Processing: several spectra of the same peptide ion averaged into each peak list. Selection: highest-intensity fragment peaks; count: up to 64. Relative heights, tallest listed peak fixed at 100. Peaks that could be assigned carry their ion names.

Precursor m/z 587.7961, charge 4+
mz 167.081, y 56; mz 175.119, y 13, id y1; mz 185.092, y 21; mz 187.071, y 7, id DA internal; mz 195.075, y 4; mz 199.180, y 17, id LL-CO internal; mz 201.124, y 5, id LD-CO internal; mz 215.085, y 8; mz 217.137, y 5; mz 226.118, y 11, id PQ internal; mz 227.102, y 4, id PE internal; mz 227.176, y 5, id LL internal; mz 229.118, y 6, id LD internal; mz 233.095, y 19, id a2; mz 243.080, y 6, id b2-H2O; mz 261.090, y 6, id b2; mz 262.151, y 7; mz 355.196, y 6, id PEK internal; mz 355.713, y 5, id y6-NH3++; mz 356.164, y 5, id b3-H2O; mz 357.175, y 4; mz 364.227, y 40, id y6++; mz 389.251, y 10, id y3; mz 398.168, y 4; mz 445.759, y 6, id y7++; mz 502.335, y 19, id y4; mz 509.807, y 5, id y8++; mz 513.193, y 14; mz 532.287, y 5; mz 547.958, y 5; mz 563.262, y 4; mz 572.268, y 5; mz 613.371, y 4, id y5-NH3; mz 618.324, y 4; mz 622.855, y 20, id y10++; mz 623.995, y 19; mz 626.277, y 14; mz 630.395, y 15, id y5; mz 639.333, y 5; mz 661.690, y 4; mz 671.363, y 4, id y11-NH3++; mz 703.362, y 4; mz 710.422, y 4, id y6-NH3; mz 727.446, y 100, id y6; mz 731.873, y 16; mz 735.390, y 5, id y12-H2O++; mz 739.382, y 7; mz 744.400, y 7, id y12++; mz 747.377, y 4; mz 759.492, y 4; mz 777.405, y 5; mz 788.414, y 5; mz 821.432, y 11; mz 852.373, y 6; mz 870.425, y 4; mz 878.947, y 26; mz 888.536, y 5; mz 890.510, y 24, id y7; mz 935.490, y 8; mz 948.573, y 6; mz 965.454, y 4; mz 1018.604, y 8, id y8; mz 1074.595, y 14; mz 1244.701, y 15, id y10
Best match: EMLLDAM(cam)ENPEKYPQLTIR
Certainty: very likely
Close rivals: EMLLD(cam)AMENPEKYPQLTIR [long shot]
Mods: carbamidomethylation on M7
Chemical formula: C102H166N26O33S2
Backbone bonds with an ion: 10 of 18
From protein: Formate acetyltransferase 1 (pflB, P09373)
Residues: 714-732
Order taken from the database: E1-M2, L3-M7, E8-N9, P10-E11, T17-I18

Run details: The biological source of the sample is Escherichia coli. Fragmentation mode: HCD.